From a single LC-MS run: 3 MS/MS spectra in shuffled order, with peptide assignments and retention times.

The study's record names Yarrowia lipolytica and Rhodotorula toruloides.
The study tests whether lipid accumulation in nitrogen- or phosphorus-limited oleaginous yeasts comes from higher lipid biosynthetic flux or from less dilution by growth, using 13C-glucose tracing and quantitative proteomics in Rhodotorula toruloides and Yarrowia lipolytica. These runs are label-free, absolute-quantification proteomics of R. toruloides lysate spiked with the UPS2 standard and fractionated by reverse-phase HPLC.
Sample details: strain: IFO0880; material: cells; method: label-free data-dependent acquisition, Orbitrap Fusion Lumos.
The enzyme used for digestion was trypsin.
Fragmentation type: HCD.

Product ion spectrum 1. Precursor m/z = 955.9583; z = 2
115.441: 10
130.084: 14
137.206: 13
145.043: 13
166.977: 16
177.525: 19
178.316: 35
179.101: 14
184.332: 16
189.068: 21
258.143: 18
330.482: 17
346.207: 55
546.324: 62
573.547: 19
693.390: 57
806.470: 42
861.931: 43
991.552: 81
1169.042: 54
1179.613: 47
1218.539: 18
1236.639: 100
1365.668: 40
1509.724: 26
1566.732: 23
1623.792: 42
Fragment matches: 346.21 -> y3 +AQK, 546.32 -> y5 +SL, 693.39 -> y6 +F, 806.47 -> y7 +L, 991.55 -> y9 +GQ, 1179.61 -> y11 +GM, 1236.64 -> y12 +G, 1365.67 -> y13 +E, 1509.72 -> y15 +GS, 1566.73 -> y16 +G, 1623.79 -> y17 +G, 861.93 -> y18²⁺ +V, 189.07 -> b2 +GM, 1218.54 -> b14, 130.08 -> y1-NH3, 258.14 -> y2-NH3
Peptide: GMVGGGSEGGMGQLFSLAQK
Reliability: confident, 99%
Close rivals: none in contention
Retention time: 76.9 min

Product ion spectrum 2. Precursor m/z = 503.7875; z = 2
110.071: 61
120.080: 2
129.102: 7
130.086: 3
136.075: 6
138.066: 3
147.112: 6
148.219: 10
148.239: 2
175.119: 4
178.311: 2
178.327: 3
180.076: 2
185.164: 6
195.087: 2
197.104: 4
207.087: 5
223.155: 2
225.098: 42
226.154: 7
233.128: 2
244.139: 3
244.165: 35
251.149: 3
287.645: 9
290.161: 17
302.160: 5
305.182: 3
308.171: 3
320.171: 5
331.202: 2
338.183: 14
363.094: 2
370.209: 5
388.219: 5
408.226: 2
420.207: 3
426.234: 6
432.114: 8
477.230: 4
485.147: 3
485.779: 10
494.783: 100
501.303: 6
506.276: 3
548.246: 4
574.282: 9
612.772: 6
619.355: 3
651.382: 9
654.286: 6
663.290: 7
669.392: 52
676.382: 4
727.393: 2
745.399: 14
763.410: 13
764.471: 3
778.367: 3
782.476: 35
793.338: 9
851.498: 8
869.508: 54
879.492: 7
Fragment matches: 147.11 -> y1 +K, 244.17 -> y2 +P, 388.22 -> y4 +GS, 501.30 -> y5 +L, 669.39 -> y7 +PA, 782.48 -> y8 +L, 869.51 -> y9 +S, 225.10 -> b2 +HS, 338.18 -> b3 +L, 506.28 -> b5 +PA, 619.36 -> b6 +L, 676.38 -> b7 +G, 763.41 -> b8 +S, 129.10 -> y1-H2O, 130.09 -> y1-NH3, 226.15 -> y2-H2O, 370.21 -> y4-H2O, 651.38 -> y7-H2O, 764.47 -> y8-H2O, 851.50 -> y9-H2O, 207.09 -> b2-H2O, 320.17 -> b3-H2O, 745.40 -> b8-H2O, 197.10 -> a2, 494.78 -> precursor-H2O²⁺, 426.23 -> int(PALGS), 110.07 -> imm. H
Peptide: HSLPALGSPK
Reliability: confident, 99%
Close rivals: none in contention
Retention time: 31.7 min

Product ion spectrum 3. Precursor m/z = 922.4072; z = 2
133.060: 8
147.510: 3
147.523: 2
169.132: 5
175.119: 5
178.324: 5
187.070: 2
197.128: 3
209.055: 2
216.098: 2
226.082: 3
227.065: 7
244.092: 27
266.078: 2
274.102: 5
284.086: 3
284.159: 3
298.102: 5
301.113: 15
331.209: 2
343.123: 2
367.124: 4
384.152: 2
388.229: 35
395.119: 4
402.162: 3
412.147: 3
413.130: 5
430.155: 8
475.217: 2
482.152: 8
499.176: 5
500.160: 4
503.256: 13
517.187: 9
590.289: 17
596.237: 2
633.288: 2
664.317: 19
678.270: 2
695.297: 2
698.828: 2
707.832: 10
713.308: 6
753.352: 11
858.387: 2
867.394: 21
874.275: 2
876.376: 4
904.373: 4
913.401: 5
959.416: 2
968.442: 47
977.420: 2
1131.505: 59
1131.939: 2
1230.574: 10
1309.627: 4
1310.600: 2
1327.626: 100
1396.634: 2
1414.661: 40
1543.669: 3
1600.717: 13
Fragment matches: 175.12 -> y1 +R, 331.21 -> y3 +GV, 388.23 -> y4 +G, 503.26 -> y5 +N[Deamidated], 590.29 -> y6 +S, 753.35 -> y7 +Y, 867.39 -> y8 +N, 968.44 -> y9 +T, 1131.51 -> y10 +Y, 1230.57 -> y11 +V, 1327.63 -> y12 +P, 664.32 -> y12²⁺, 1414.66 -> y13 +S, 707.83 -> y13²⁺, 1600.72 -> y15 +GE, 244.09 -> b2 +DQ, 301.11 -> b3 +G, 430.16 -> b4 +E, 517.19 -> b5 +S, 713.31 -> b7 +PV, 876.38 -> b8 +Y, 977.42 -> b9 +T, 1309.63 -> y12-H2O, 1310.60 -> y12-NH3, 1396.63 -> y13-H2O, 698.83 -> y13-H2O²⁺, 226.08 -> b2-H2O, 227.07 -> b2-NH3, 284.09 -> b3-NH3, 412.15 -> b4-H2O, 413.13 -> b4-NH3, 499.18 -> b5-H2O, 500.16 -> b5-NH3, 695.30 -> b7-H2O, 959.42 -> b9-H2O, 216.10 -> a2, 402.16 -> a4, 913.40 -> precursor-H2O²⁺, 169.13 -> int(PV-CO), 187.07 -> int(GE), 197.13 -> int(PV), 274.10 -> int(GES), 284.16 -> int(SPV)
Peptide: DQGESPVYTNYSN[Deamidated]GGVR
Reliability: confident, 99%
Close rivals: none in contention
Retention time: 40.0 min